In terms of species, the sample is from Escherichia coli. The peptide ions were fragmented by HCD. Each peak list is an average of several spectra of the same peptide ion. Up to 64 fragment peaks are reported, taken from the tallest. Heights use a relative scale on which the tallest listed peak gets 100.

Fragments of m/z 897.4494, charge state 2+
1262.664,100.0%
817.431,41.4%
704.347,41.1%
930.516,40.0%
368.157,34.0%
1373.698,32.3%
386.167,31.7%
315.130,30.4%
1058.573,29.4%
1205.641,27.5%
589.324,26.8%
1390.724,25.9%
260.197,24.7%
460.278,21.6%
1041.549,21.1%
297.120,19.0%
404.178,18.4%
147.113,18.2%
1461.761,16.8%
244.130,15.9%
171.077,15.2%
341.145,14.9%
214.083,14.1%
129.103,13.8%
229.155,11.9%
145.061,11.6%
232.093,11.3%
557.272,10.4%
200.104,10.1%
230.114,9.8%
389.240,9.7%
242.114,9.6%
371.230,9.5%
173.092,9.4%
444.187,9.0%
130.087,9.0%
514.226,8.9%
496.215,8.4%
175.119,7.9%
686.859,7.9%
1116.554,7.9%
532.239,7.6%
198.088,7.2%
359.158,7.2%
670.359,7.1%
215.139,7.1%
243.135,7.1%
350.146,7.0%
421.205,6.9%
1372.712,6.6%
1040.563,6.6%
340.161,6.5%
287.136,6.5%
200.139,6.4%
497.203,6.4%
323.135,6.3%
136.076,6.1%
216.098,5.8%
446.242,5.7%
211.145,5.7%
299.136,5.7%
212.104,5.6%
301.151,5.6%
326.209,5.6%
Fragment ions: y11+ at 1262.664, y7+ at 817.431, y6+ at 704.347, y8+ at 930.516, y12-NH3+ at 1373.698, b5-H2O+ at 386.167, b4-H2O+ at 315.130, y9+ at 1058.573, y10+ at 1205.641, y5+ at 589.324, y12+ at 1390.724, y2+ at 260.197, y4+ at 460.278, y9-NH3+ at 1041.549, b5+ at 404.178, y1+ at 147.113, y13+ at 1461.761, b3-H2O+ at 214.083, y1-H2O+ at 129.103, b2+ at 145.061, b3+ at 232.093, int(AQ) at 200.104, y3+ at 389.240, y3-H2O+ at 371.230, int(TA) at 173.092, y1-NH3+ at 130.087, b6-H2O+ at 514.226, y12-H2O++ at 686.859, b6+ at 532.239, int(EL-CO) at 215.139, int(EL) at 243.135, y12-H2O+ at 1372.712, y9-H2O+ at 1040.563, int(GFQL) at 446.242, int(TAQ) at 301.151
Interpretation: SGSTAQGFQLLDEAELK
Match confidence: 99%
Could also be: -
Backbone bonds with an ion: 15 of 16
Order not fixed by the main ion series: S1-G2